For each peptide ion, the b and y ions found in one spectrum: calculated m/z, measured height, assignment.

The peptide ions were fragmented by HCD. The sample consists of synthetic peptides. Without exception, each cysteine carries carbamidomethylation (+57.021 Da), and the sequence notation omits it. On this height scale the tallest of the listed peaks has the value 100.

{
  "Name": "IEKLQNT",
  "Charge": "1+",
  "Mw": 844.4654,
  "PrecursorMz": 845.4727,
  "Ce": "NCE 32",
  "ions": [[120.0655, 6, "y1"], [234.1084, 11, "y2"], [243.1339, 20, "b2"], [362.1670, 17, "y3"], [371.2289, 32, "b3"], [475.2511, 6, "y4"], [484.3130, 100, "b4"], [603.3461, 45, "y5"], [612.3715, 40, "b5"], [726.4145, 27, "b6"], [732.3887, 9, "y6"]]
}

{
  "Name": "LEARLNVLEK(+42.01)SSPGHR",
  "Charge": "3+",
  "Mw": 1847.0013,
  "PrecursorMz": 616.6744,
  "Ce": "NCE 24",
  "ions": [[175.1190, 5, "y1"], [233.6297, 22, "y4²⁺"], [243.1339, 18, "b2"], [277.1457, 14, "y5²⁺"], [314.1711, 5, "b3"], [320.6617, 16, "y6²⁺"], [398.7374, 28, "b7²⁺"], [405.7145, 28, "y7²⁺"], [455.2794, 7, "b8²⁺"], [466.2521, 71, "y4"], [470.2358, 21, "y8²⁺"], [519.8007, 13, "b9²⁺"], [526.7778, 22, "y9²⁺"], [553.2841, 41, "y5"], [576.3120, 5, "y10²⁺"], [604.8535, 39, "b10²⁺"], [640.3162, 100, "y6"], [648.3695, 25, "b11²⁺"], [697.3992, 9, "b6"], [796.4676, 55, "b7"], [803.4446, 34, "y14²⁺"], [810.4217, 44, "y7"], [837.4521, 18, "b15²⁺"], [867.9659, 17, "y15²⁺"], [909.5516, 32, "b8"], [939.4643, 50, "y8"], [1038.5942, 30, "b9"], [1052.5483, 5, "y9"], [1208.6997, 5, "b10"]]
}

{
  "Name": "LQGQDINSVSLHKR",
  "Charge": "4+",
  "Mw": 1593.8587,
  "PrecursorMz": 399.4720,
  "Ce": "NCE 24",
  "ions": [[175.1190, 6, "y1"], [242.1499, 23, "b2"], [277.1821, 1, "y4²⁺"], [299.1714, 3, "b3"], [303.2139, 4, "y2"], [314.1823, 20, "y8³⁺"], [320.6981, 13, "y5²⁺"], [351.8770, 1, "y9³⁺"], [370.2323, 13, "y6²⁺"], [413.7483, 36, "y7²⁺"], [427.2299, 10, "b4"], [440.2728, 10, "y3"], [470.7698, 100, "y8²⁺"], [527.3118, 3, "y9²⁺"], [542.2569, 62, "b5"], [553.3569, 6, "y4"], [584.8253, 3, "y10²⁺"], [640.3889, 32, "y5"], [655.3409, 3, "b6"], [739.4573, 9, "y6"], [826.4894, 2, "y7"]]
}

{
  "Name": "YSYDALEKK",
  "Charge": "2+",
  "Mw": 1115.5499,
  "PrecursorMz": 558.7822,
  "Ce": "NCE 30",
  "ions": [[147.1128, 35, "y1"], [251.1026, 53, "b2"], [275.2078, 25, "y2"], [404.2504, 13, "y3"], [433.7346, 30, "y7²⁺"], [477.2505, 29, "y8²⁺"], [517.3344, 14, "y4"], [529.1929, 7, "b4"], [588.3715, 35, "y5"], [703.3985, 55, "y6"], [866.4618, 100, "y7"], [953.4938, 83, "y8"], [970.4517, 4, "b8"]]
}

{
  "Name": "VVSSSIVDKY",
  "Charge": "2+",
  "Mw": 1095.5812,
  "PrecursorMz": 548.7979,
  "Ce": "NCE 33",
  "ions": [[182.0812, 12, "y1"], [199.1441, 45, "b2"], [286.1761, 5, "b3"], [310.1761, 21, "y2"], [425.2031, 23, "y3"], [524.2715, 20, "y4"], [573.3243, 2, "b6"], [637.3555, 7, "y5"], [724.3876, 12, "y6"], [811.4196, 12, "y7"], [898.4517, 100, "y8"], [997.5201, 12, "y9"]]
}

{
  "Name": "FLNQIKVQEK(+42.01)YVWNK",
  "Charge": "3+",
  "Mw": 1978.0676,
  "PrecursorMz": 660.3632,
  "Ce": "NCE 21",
  "ions": [[147.1128, 2, "y1"], [261.1557, 18, "y2"], [375.2027, 4, "b3"], [447.2350, 5, "y3"], [486.2873, 2, "b8²⁺"], [503.2613, 3, "b4"], [546.3035, 4, "y4"], [568.7904, 2, "y8²⁺"], [616.3453, 4, "b5"], [635.8613, 3, "b10²⁺"], [682.3721, 13, "y10²⁺"], [709.3668, 7, "y5"], [717.3930, 3, "b11²⁺"], [738.9141, 19, "y11²⁺"], [766.9272, 3, "b12²⁺"], [802.9434, 15, "y12²⁺"], [843.5087, 2, "b7"], [859.9669, 100, "y13²⁺"], [879.4723, 3, "y6"], [916.5069, 5, "y14²⁺"], [916.9883, 4, "b14²⁺"], [971.5673, 2, "b8"], [1008.5149, 3, "y7"]]
}

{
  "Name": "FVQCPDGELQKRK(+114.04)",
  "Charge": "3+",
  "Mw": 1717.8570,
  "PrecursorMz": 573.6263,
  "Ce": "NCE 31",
  "ions": [[247.1441, 18, "b2"], [261.1557, 2, "y1"], [375.2027, 8, "b3"], [393.7509, 4, "y5²⁺"], [417.2568, 5, "y2"], [458.2722, 2, "y6²⁺"], [486.7829, 24, "y7²⁺"], [535.2333, 2, "b4"], [544.2964, 6, "y8²⁺"], [592.8228, 100, "y9²⁺"], [672.8381, 76, "y10²⁺"], [736.8674, 46, "y11²⁺"], [915.5370, 1, "y6"], [972.5585, 10, "y7"], [1087.5854, 3, "y8"], [1184.6382, 20, "y9"]]
}

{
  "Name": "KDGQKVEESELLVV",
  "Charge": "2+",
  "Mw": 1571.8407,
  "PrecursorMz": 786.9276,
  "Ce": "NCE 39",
  "ions": [[118.0863, 25, "y1"], [217.1547, 100, "y2"], [244.1292, 50, "b2"], [301.1506, 11, "b3"], [393.2112, 7, "b7²⁺"], [429.2092, 61, "b4"], [457.7325, 18, "b8²⁺"], [501.2485, 29, "b9²⁺"], [557.3042, 100, "b5"], [565.7698, 61, "b10²⁺"], [622.3119, 39, "b11²⁺"], [656.3726, 71, "b6"], [678.8539, 11, "b12²⁺"], [785.4152, 57, "b7"], [914.4578, 54, "b8"], [1001.4898, 29, "b9"], [1130.5323, 79, "b10"], [1243.6165, 46, "b11"]]
}

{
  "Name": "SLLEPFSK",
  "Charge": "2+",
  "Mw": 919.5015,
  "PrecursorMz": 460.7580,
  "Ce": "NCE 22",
  "ions": [[201.1234, 46, "b2"], [234.1448, 1, "y2"], [314.2074, 7, "b3"], [360.7000, 10, "y6²⁺"], [417.2420, 4, "y7²⁺"], [443.2500, 3, "b4"], [478.2660, 25, "y4"], [607.3086, 21, "y5"], [720.3926, 100, "y6"]]
}